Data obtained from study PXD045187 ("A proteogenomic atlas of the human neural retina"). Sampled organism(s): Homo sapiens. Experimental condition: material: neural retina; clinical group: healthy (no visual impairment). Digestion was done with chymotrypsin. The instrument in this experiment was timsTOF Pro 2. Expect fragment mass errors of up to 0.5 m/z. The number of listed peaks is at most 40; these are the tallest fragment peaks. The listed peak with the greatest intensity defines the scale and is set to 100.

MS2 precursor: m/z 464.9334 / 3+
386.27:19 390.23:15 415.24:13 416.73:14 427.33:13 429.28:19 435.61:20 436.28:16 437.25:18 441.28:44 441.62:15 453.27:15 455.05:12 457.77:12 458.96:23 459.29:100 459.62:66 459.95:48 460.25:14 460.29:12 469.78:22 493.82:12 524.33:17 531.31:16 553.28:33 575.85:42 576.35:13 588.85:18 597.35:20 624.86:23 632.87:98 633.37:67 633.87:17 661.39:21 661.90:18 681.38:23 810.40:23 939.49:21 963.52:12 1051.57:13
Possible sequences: {"KNVIKEKYGKDA": "99%"}
PTMs: none
Formula: C62H105N17O19
Precursor mass error: +0.8 ppm
Intensity explained: 40%
Bonds covered: 9 of 11
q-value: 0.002
Source protein: Alpha-enolase (ENO1, P06733)
Position in protein: 193-204
Species: Homo sapiens
Observed mass: 1391.778 Da
Residues whose order the peaks leave open: G9-D11
Annotation: y4 = 390.23 | a4 = 427.33 | b11+++ = 435.61 | b4-H2O = 437.25 | p-H2O+++ = 459.29 | y8++ = 469.78 | y5 = 553.28 | y10++ = 575.85 | y11++ = 632.87 | y6 = 681.38 | y7 = 810.40 | y9 = 1051.57